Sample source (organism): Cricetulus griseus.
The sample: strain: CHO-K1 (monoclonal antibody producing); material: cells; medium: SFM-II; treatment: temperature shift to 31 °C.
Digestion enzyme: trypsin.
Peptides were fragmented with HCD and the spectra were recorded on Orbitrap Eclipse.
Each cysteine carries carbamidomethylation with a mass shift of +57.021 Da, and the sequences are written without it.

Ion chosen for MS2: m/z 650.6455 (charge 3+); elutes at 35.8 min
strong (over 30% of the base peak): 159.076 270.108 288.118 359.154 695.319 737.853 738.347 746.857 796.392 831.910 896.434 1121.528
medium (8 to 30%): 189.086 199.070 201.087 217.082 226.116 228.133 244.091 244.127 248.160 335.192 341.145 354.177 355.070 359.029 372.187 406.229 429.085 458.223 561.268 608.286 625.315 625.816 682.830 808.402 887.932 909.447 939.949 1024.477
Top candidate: ASEAVQDKPDTLSSDASTK (prob. 99%)
Modified residues: none | Formula: C79H132N22O35 | Theoretical neutral mass: 1948.9225 Da | Mass error: -4.0 ppm | Protein match: Very long-chain specific acyl-CoA dehydrogenase, mitochondrial (Acadvl, G3GYA2) | Position in protein: 41-59 | Peptide ends: one end was not made by the enzyme | Residues whose order the peaks leave open: S14-D15, T18-K19
Explained peaks: 159.076 = b2 | 189.086 = ST internal | 199.070 = SE-H2O internal | 201.087 = EA internal | 217.082 = SE internal | 228.133 = VQ internal | 244.091 = QD internal | 244.127 = DK internal | 248.160 = y2 | 270.108 = b3-H2O | 288.118 = b3 | 335.192 = y3 | 341.145 = b4-H2O | 359.154 = b4 | 372.187 = QDK internal | 406.229 = y4 | 458.223 = b5 | 561.268 = y11²⁺ | 608.286 = y6 | 625.315 = y12²⁺ | 625.816 = y12²⁺ isotope | 682.830 = y13²⁺ | 695.319 = y7 | 737.853 = y14-H2O²⁺ | 738.347 = y14-NH3²⁺ | 746.857 = y14²⁺ | 796.392 = y15²⁺ | 808.402 = y8 | 831.910 = y16²⁺ | 896.434 = y17²⁺ | 909.447 = y9 | 939.949 = y18²⁺ | 1024.477 = y10 | 1121.528 = y11